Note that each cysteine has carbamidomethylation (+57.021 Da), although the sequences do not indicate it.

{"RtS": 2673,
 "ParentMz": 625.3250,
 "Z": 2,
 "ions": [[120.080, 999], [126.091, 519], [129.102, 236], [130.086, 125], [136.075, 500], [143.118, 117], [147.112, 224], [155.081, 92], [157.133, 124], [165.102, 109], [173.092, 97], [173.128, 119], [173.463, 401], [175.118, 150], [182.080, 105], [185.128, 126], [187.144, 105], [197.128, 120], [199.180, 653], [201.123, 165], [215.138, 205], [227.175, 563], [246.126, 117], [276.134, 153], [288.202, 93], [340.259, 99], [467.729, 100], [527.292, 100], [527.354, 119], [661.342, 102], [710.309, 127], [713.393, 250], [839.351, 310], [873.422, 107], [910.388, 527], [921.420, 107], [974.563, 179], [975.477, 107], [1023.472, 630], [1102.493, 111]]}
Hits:
1) ILLAEDDFASR	secure
PTMs: none; Share of listed intensity explained: 47%; Bond coverage: 5 of 10; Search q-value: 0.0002; Observed mass: 1248.635 Da; Order not shown by the fragments: D6-S10
Assignments:
- imm. F, 120.080
- internal LA-CO, 157.133
- y1, 175.118
- internal LA, 185.128
- a2, 199.180
- b2, 227.175
- b3, 340.259
- y6, 710.309
- y7, 839.351
- y8, 910.388
- y9, 1023.472

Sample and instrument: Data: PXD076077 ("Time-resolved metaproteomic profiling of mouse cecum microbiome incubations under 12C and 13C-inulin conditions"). The digesting enzyme was trypsin. Acquisition details: instrument Orbitrap Fusion, fragmentation HCD.